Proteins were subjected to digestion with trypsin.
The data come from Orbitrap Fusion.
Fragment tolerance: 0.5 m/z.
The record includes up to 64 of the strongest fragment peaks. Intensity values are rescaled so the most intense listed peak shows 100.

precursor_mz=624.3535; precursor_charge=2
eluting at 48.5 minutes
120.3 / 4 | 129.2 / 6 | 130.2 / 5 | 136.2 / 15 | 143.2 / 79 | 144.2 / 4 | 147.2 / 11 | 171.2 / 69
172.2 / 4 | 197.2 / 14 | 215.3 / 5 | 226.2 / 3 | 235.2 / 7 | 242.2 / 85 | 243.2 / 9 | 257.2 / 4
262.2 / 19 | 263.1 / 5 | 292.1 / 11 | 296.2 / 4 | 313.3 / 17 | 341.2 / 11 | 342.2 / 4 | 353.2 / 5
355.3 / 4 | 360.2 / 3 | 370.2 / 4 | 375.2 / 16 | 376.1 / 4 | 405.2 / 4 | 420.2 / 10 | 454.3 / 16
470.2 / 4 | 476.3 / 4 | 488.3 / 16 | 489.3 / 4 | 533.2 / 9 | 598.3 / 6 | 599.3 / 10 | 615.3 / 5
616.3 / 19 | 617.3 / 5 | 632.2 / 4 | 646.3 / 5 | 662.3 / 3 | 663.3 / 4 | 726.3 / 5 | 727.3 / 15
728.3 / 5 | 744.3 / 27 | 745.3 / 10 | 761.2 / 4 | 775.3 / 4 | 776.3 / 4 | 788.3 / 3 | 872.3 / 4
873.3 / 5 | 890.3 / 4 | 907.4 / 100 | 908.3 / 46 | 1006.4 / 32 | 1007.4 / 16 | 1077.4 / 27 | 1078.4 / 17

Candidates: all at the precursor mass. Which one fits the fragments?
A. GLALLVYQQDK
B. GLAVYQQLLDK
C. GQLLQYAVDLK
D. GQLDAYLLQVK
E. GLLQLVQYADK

The peptide is GLAVYQQLLDK (B). Matched b and y ions: 8 for A, 15 for B, 3 for C, 2 for D and 4 for E.

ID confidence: almost certain
Assignments:
* 907.4 = y7
* 242.2 = b3
* 143.2 = a2
* 171.2 = b2
* 908.3 = y7 iso1
* 1006.4 = y8
* 744.3 = y6
* 1077.4 = y9
* 262.2 = y2
* 616.3 = y5
* 313.3 = a4
* 1078.4 = y9 iso1
* 488.3 = y4
* 454.3 = y7^2+
* 375.2 = y3
* 1007.4 = y8 iso1
* 136.2 = imm Y
* 727.3 = y6-17
* 341.2 = b4
* 147.2 = y1
* 745.3 = y6 iso1
* 599.3 = y5-17
* 129.2 = y1-18
* 598.3 = y5-18
* 726.3 = y6-18
* 617.3 = y5 iso1
* 728.3 = y6-17 iso1
* 873.3 = b8
* 470.2 = y4-18
* 489.3 = y4 iso1
* 632.2 = b6
* 376.1 = y3 iso1
* 476.3 = a5